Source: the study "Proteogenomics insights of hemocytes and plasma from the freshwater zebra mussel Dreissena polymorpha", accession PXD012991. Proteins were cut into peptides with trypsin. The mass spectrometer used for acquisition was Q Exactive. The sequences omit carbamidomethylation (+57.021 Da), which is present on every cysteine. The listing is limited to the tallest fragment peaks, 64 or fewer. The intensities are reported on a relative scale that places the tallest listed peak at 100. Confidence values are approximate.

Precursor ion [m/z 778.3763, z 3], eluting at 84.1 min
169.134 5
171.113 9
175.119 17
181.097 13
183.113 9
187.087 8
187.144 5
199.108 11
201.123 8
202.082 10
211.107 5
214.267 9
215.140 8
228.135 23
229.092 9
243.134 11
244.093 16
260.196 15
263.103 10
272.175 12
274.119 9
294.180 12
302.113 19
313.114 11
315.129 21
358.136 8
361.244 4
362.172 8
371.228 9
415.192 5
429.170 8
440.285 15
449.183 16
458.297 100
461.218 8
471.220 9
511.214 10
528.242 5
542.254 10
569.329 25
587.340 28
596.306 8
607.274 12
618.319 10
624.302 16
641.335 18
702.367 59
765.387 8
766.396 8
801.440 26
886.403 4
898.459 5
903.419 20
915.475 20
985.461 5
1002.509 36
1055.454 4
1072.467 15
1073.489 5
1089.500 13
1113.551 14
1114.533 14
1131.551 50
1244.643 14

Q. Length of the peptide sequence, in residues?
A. Residue count: 20.

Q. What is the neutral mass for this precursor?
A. 2332.107 Da, i.e. (m/z − 1.00728) × 3.

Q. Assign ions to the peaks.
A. 171.113 -> int AV; 181.097 -> int PT-H2O; 187.144 -> int TI-CO; 199.108 -> int PT; 202.082 -> int SN; 211.107 -> b2-NH3; 215.140 -> int TI; 228.135 -> b2; 229.092 -> int NN; 243.134 -> int IE; 244.093 -> int NE; 260.196 -> y2; 263.103 -> int FD; 274.119 -> int DW-CO; 302.113 -> int DW; 315.129 -> int NEA; 358.136 -> int NNE; 361.244 -> y3; 362.172 -> int VFD; 429.170 -> int NNEA; 440.285 -> y4-H2O; 449.183 -> int FDW; 458.297 -> y4; 471.220 -> b4; 542.254 -> b5; 569.329 -> y5-H2O; 587.340 -> y5; 624.302 -> b6-NH3; 702.367 -> y6; 801.440 -> y7; 886.403 -> b8-NH3; 898.459 -> y8-NH3; 903.419 -> b8; 915.475 -> y8; 1002.509 -> y9; 1072.467 -> b9-NH3; 1089.500 -> b9; 1113.551 -> y10-H2O; 1114.533 -> y10-NH3; 1131.551 -> y10; 1244.643 -> y11

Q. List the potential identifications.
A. LNNEAVFDWIESNVDEPTIK
P(correct): 90%

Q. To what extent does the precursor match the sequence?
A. Error -6.5 ppm vs. calculated m/z 778.3814.